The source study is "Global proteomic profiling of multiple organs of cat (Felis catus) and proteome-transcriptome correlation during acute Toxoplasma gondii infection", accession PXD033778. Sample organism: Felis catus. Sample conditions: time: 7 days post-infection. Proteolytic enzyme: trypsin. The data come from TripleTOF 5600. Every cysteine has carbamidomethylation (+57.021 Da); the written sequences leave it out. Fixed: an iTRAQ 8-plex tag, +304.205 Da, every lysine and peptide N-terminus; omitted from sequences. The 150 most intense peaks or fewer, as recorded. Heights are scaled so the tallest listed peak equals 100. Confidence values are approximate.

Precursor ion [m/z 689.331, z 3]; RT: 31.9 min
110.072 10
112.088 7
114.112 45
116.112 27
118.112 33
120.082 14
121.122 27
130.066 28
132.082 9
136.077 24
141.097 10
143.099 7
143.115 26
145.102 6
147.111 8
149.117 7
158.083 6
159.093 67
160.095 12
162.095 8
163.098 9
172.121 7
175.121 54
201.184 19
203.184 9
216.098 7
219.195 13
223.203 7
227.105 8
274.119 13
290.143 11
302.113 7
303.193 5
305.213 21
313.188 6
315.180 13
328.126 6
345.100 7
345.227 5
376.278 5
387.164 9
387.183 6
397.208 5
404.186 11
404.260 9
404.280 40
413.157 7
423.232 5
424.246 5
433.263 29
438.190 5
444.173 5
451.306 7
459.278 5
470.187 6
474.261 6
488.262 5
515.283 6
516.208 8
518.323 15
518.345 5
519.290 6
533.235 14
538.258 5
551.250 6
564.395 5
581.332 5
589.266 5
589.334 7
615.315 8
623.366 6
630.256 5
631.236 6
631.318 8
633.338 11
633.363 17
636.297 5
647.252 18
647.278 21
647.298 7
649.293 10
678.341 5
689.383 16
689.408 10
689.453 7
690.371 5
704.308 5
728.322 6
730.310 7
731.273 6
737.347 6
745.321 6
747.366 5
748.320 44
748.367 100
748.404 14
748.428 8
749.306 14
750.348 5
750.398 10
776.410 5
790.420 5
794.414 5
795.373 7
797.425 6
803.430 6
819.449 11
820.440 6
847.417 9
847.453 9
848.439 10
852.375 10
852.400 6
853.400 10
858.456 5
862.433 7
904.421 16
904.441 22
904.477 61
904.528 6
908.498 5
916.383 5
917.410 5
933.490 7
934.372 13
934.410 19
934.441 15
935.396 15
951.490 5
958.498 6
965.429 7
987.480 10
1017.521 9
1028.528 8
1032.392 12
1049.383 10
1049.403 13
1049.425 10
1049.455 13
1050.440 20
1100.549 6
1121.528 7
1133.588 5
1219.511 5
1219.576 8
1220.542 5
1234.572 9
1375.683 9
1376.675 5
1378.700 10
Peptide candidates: {"VNDDVGIDWTNENDR": "very strong, 99%"}
Mods: only the fixed ones
Chemical formula: C79[13C]7H132N25[15N]O33
Matched intensity: 41%
Source protein: Phosphodiesterase (PDE3A, A0ABI7YEY2)
Protein's organism: Felis catus
Labelled peaks: 175.121 = y(1) +R; 290.143 = y(2) +D; 404.186 = y(3) +N; 533.235 = y(4) +E; 647.278 = y(5) +N; 748.320 = y(6) +T; 934.410 = y(7) +W; 1049.425 = y(8) +D; 404.280 = b(1) +V; 518.323 = b(2) +N; 633.363 = b(3) +D; 748.367 = b(4) +D; 847.453 = b(5) +V; 904.477 = b(6) +G; 387.164 = y(3)-17; 516.208 = y(4)-17; 630.256 = y(5)-17; 730.310 = y(6)-18; 916.383 = y(7)-18; 1032.392 = y(8)-17; 819.449 = a(5); 444.173 = int(NDDV); 112.088 = imm(R-17); 159.093 = imm(W); 305.213 = tag ion; 114.112 = reporter ion; 116.112 = reporter ion; 118.112 = reporter ion; 121.122 = reporter ion; 160.095 = imm(W) isotope